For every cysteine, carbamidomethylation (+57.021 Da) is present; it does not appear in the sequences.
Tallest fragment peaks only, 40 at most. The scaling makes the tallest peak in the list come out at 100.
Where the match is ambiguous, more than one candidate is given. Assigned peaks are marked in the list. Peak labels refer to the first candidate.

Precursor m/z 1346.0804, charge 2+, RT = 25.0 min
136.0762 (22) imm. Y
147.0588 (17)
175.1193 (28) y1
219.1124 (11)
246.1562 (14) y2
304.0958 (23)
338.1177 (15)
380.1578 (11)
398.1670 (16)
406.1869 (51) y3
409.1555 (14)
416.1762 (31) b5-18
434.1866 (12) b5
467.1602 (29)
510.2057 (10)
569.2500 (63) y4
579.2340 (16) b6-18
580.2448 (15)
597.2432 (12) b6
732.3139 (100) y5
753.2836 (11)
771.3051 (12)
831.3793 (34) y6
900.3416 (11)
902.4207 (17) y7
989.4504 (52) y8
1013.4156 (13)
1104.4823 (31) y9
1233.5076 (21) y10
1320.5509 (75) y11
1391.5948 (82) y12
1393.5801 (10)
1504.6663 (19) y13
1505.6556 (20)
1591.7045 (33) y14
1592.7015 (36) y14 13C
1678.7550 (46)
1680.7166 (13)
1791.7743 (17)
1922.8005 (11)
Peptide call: SSSTAYM[Oxidation]QLNSLASEDSAVYYCAR via the M+1 peak
Certainty: probable, 90%
Other candidates: none close
Explained intensity: 70%; Bond coverage: 16 of 23; Measured neutral mass: 2690.146 Da (M+1 peak); Stretches of unproven order: S1-A5, M7-N10

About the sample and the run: The proteins were cleaved with trypsin. Fragment spectra were generated by HCD and measured on Q Exactive HF.